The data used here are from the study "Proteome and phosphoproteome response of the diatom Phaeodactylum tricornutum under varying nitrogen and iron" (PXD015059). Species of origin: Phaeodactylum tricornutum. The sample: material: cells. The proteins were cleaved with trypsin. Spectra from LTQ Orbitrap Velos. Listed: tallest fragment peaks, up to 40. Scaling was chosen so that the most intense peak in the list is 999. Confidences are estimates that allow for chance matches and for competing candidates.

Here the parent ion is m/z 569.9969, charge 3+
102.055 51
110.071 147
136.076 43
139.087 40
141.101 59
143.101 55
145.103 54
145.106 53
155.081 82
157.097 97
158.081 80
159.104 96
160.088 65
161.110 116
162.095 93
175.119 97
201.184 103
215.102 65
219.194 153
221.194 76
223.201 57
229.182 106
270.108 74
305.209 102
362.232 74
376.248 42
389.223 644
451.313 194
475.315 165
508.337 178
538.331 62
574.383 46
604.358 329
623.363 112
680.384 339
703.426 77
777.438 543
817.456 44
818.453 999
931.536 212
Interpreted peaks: 451.31 y1 +K(itraq8), 508.34 y2 +G, 623.36 y3 +D, 680.38 y4 +G, 777.44 y5 +P, 389.22 y5++, 362.23 b1 +(itraq8)-G, 475.32 b2 +L, 604.36 b3 +E, 703.43 b4 +V, 818.45 b5 +D, 931.54 b6 +I, 155.08 internal-PG, 215.10 internal-VD, 270.11 internal-PGD, 102.06 immonium E, 305.21 intact tag
Assignment: (itraq8)-GLEVDIPGDGK(itraq8)
How sure: 0.99
Share of listed intensity explained: 70%; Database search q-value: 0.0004; Protein match: Acyl CoA:acetate/3-ketoacid CoA transferase (PTTT1_LOCUS24944, A0A8J9S9Y8); Taxon: Phaeodactylum tricornutum; Precursor neutral mass: 1706.969 Da; Residues whose order the peaks leave open: none